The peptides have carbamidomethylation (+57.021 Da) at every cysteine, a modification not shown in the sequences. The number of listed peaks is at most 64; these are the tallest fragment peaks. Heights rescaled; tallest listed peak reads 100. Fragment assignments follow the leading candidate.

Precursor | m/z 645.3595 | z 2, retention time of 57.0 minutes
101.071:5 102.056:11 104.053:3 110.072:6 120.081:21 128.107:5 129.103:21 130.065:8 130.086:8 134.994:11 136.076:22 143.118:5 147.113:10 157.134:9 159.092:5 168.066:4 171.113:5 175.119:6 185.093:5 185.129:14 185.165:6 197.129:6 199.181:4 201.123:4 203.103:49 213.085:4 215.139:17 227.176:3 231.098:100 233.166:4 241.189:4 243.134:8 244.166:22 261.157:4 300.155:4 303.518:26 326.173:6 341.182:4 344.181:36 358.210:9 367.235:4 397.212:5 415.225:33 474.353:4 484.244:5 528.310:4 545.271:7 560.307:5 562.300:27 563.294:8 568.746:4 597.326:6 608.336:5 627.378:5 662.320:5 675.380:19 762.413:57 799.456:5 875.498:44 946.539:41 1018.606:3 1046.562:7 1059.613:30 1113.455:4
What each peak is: [(147.11, "y1 +K"), (244.17, "y2 +P"), (358.21, "y3 +N"), (562.30, "y5 +FG"), (675.38, "y6 +I"), (762.41, "y7 +S"), (946.54, "y9 +AL"), (1059.61, "y10 +L"), (231.10, "b2 +TE"), (344.18, "b3 +L"), (415.23, "b4 +A"), (528.31, "b5 +L"), (875.50, "b8 +SIF"), (1046.56, "b10 +GN"), (129.10, "y1-H2O"), (130.09, "y1-NH3"), (341.18, "y3-NH3"), (545.27, "y5-NH3"), (213.09, "b2-H2O"), (326.17, "b3-H2O"), (397.21, "b4-H2O"), (597.33, "b6-H2O"), (203.10, "a2"), (157.13, "internal-LA-CO"), (185.13, "internal-LA"), (201.12, "internal-LS"), (215.14, "internal-EL-CO"), (243.13, "internal-EL"), (102.06, "imm E"), (120.08, "imm F")]
Leading candidate: TELALSIFGNPK
Est. probability: 0.99
Elemental formula: C59H96N14O18
Monoisotopic mass: 1288.7027 Da
Precursor error: +1.4 ppm
Bond coverage: 10 of 11
From protein: Sugar ABC transporter ATP-binding protein (gguA, A0ABT6TLF2)
Neutral mass: 1288.704 Da
Order taken from the database: T1-E2

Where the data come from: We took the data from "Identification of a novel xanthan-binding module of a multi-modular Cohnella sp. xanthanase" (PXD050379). The sample analysed here came from Cohnella sp. A xanthan-degrading Cohnella sp. isolate from spoiled food thickener was grown on LB, glucose mineral medium or xanthan mineral medium. Culture supernatant secretomes (three biological replicates per medium) were compared by label-free proteomics to find xanthan-induced enzymes, leading to the xanthanase CspXan9 and its novel CBM66 xanthan-binding module. Culture supernatants in LDS buffer, short NuPAGE run, in-gel trypsin digestion; nanoLC C18 110 min gradient on Q Exactive HF-X, positive DDA HCD; MaxQuant LFQ. Sample details: strain: 56 VKM B-36720; genome: JAZDQE000000000; material: culture supernatant (secretome); extract: in-gel tryptic digest. The proteins had been digested by trypsin. Precursor fragmentation: HCD.